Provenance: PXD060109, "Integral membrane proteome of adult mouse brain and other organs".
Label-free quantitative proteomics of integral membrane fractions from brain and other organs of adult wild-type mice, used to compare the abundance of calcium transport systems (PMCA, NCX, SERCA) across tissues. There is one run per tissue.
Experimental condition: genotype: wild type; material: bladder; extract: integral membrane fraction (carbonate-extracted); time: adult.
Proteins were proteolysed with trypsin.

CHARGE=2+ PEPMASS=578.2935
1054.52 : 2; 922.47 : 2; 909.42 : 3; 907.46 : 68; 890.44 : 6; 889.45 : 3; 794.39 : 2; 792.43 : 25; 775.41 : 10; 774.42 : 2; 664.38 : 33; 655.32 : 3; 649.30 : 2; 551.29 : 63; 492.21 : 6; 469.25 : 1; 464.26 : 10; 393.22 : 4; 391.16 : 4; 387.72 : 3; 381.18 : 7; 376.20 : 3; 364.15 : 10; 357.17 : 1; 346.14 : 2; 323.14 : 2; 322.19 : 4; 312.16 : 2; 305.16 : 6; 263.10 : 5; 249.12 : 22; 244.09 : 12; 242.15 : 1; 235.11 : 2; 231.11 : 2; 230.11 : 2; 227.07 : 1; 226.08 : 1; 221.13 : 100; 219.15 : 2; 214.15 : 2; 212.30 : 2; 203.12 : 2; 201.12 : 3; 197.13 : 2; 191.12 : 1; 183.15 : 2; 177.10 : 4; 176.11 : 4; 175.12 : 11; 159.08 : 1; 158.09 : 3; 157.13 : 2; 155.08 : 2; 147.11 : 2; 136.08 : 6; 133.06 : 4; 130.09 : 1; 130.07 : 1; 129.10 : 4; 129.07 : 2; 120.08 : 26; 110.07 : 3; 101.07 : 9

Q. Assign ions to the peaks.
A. 221.13 (a2), 907.46 (y8), 551.29 (y5), 664.38 (y6), 120.08 (immonium F), 792.43 (y7), 249.12 (b2), 244.09 (int DQ), 175.12 (y1), 775.41 (y7-NH3), 464.26 (y4), 364.15 (b3), 101.07 (immonium Q), 305.16 (y2-NH3), 890.44 (y8-NH3), 492.21 (b4), 263.10 (int FD), 393.22 (y3), 322.19 (y2), 391.16 (int FDQ), 201.12 (int IS), 376.20 (y3-NH3), 889.45 (y8-H2O), 387.72 (y7-H2O 2+), 158.09 (y1-NH3), 231.11 (b2-H2O), 774.42 (y7-H2O), 346.14 (b3-H2O), 230.11 (int SAA), 235.11 (int FD-CO), 214.15 (int QI-CO), 159.08 (int SA), 242.15 (int QI)

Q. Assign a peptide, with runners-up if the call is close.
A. TFDQISAAFR [99%]